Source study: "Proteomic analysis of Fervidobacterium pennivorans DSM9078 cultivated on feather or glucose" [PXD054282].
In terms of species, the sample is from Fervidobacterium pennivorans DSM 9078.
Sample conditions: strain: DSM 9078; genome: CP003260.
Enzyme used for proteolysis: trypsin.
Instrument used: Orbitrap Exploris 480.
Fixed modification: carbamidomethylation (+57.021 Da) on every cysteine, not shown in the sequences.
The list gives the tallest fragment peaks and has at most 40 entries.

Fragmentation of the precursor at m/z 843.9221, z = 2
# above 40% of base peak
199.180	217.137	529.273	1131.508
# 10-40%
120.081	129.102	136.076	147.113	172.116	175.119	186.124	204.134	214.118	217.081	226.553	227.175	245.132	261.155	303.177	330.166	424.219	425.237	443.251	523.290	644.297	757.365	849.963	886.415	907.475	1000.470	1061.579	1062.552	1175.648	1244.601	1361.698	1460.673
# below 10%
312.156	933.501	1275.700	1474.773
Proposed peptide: IISEIMNELDPEQR (99%)
PTMs: none
Calculated mass: 1685.8294 Da
Matched intensity: 59%
Backbone bonds with an ion: 9 of 13
Source protein: DNA 3'-5' helicase (Ferpe_0950, H9UC17)
Protein's organism: Fervidobacterium pennivorans
Precursor neutral mass: 1685.830 Da
Stretches of unproven order: S3-E4, E8-L9, P11-E12
Ion assignments:
  175.119 y1
  303.177 y2
  529.273 y4
  644.297 y5
  886.415 y7
  1000.470 y8
  1131.508 y9
  1244.601 y10
  1460.673 y12
  227.175 b2
  443.251 b4
  425.237 b4-H2O
  199.180 a2
  217.081 internal SE
  217.137 internal IM-CO
  245.132 internal IM
  312.156 internal ISE-H2O
  330.166 internal ISE